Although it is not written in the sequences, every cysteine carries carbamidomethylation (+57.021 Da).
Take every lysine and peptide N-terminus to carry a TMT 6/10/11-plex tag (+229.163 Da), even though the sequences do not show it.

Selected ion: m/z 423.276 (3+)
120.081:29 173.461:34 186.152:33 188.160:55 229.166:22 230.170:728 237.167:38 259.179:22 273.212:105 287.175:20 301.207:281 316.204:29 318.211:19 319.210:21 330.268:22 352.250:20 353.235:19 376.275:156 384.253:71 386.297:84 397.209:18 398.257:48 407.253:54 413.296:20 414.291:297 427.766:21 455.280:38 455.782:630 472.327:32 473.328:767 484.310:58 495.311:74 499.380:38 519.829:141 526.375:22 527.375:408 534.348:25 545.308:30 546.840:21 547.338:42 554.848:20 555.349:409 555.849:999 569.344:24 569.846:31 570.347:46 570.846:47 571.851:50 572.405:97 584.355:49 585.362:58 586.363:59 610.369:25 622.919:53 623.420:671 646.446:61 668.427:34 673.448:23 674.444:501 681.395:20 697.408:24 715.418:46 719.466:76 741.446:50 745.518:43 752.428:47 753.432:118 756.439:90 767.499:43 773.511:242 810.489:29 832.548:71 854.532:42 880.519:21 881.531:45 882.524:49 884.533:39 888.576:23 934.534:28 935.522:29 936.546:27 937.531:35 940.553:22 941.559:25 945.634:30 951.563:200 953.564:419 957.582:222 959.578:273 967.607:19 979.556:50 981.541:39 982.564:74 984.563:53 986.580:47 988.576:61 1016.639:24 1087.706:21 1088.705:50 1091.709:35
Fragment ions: 376.275 (y1 +K), 741.446 (y4 +DHI), 854.532 (y5 +L), 427.766 (y5²⁺), 967.607 (y6 +I), 484.310 (y6²⁺), 301.207 (b1 +A), 414.291 (b2 +I), 527.375 (b3 +L), 273.212 (a1), 386.297 (a2), 499.380 (a3), 230.170 (tag ion)
Proposed peptides:
  AILDHIK | 55%
  AILDHLK | 25%
  none of these | 20%
I/L variants: identical fragment masses.
Precursor neutral mass: 1266.806 Da

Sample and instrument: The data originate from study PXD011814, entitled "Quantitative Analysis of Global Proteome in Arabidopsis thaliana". The sample analysed here came from Arabidopsis thaliana. Sample conditions: material: seedling. For digestion, trypsin was used. For these measurements the instrument was Q Exactive and fragmentation was done by HCD.